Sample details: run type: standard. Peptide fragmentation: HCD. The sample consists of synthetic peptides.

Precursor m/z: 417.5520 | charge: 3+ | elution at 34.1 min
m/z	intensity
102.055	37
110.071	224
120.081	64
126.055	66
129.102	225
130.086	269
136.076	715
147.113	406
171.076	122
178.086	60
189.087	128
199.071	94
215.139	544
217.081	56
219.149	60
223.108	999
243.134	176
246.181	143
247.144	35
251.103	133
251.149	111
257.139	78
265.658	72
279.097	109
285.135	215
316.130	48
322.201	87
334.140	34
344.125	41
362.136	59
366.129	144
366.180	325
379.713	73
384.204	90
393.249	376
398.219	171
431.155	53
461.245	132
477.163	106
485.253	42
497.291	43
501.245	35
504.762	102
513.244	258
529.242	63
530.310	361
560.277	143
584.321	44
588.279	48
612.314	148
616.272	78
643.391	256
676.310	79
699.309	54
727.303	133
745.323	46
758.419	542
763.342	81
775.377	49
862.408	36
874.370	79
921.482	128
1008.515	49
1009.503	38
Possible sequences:
  IESYDLHFVK	99%
Chemical formula: C59H87N13O17; Monoisotopic mass: 1249.6343 Da; Precursor mass error: -0.1 ppm; Backbone bonds with an ion: 8 of 9; Observed mass: 1249.634 Da; Order taken from the database: I1-E2
Assigned peaks: internal SY-CO 223.108, imm. Y 136.076, a2 215.139, y6 758.419, y1 147.113, y3 393.249, y4 530.310, internal DLH 366.180, y1-NH3 130.086, internal DLHF 513.244, y5 643.391, y1-H2O 129.102, imm. H 110.071, internal HF 285.135, b2 243.134, internal LHF 398.219, internal SYD 366.129, y9-H2O^2 560.277, y2 246.181, internal SY 251.103, y7^2 461.245, internal ES-CO 189.087, y7 921.482, internal LH 251.149, internal YD 279.097, y8^2 504.762, internal ES-H2O 199.071, internal HFV 384.204, y5^2 322.201, internal HF-CO 257.139, y6^2 379.713, y4^2 265.658, imm. F 120.081, internal YDLH 529.242, internal FV-CO 219.149, internal ES 217.081, y8 1008.515, internal LHFV 497.291, imm. E 102.055, internal FV 247.144